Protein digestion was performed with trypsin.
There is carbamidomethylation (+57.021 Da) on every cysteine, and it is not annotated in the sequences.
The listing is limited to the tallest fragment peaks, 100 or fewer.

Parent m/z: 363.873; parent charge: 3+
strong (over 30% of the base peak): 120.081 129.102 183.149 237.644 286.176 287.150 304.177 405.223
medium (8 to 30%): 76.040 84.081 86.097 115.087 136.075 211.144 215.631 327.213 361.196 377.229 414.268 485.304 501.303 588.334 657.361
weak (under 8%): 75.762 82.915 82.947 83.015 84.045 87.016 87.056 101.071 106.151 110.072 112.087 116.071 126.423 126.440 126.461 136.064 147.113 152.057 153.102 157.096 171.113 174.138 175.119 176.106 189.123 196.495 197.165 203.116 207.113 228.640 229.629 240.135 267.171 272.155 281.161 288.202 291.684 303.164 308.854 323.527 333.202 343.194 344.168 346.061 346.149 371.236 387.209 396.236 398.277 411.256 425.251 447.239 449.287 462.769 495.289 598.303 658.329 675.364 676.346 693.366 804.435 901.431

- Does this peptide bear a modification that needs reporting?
  The answer is no.

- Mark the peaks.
  76.040: y1; 189.123: y2; 286.176: y3; 414.268: y4; 501.303: y5; 588.334: y6; 343.194: y7(2+); 304.177: b2; 405.223: b3; 203.116: b3(2+); 676.346: b6; 804.435: b7; 171.113: y2-H2O; 462.769: y9-H2O(2+); 287.150: b2-NH3; 387.209: b3-H2O; 658.329: b6-H2O; 377.229: a3; 183.149: int(PL-CO); 211.144: int(PL); 303.164: int(SSK); 84.081: immonium K-NH3; 86.097: immonium L/I; 112.087: immonium R-NH3; 120.081: immonium F

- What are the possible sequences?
  FRTPSSKPLG
Certainty: 99%

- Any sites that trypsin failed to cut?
  Count: 1. Location: after R2.